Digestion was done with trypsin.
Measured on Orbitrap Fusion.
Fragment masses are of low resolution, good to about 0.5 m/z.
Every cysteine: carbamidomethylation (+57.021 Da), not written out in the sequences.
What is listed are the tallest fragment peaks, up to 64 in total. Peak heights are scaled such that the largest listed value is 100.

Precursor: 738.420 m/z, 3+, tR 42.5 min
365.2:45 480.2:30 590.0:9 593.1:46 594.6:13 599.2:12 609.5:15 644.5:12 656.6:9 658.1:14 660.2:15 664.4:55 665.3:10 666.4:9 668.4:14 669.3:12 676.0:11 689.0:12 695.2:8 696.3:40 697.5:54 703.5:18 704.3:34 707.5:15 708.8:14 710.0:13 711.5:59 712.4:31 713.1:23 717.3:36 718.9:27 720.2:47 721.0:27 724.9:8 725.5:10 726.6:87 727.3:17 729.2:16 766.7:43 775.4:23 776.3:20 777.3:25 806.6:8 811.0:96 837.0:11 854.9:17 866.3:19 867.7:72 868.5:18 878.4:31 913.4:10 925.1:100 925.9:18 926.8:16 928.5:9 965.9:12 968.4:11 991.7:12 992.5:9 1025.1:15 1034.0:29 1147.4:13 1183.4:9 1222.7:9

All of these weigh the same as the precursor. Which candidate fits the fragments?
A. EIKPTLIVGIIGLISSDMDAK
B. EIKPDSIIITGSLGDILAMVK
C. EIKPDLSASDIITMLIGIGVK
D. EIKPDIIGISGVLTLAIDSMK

Selected: D, EIKPDIIGISGVLTLAIDSMK. b and y ions that find a matching peak: 6 for A, 3 for B, 3 for C and 19 for D.

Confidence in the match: near certain
Identified fragments:
365.2,y3 +SMK
480.2,y4 +D
593.1,y5 +I
664.4,y6 +A
777.3,y7 +L
878.4,y8 +T
696.3,b6
866.3,b8 +IG
1222.7,b12
718.9,b14++ +LT
775.4,b15++ +L
811.0,b16++ +A
867.7,b17++ +I
925.1,b18++ +D
968.4,b19++ +S
1025.1,b20-H2O++
668.4,b13++ or a6
665.3,y6 isotope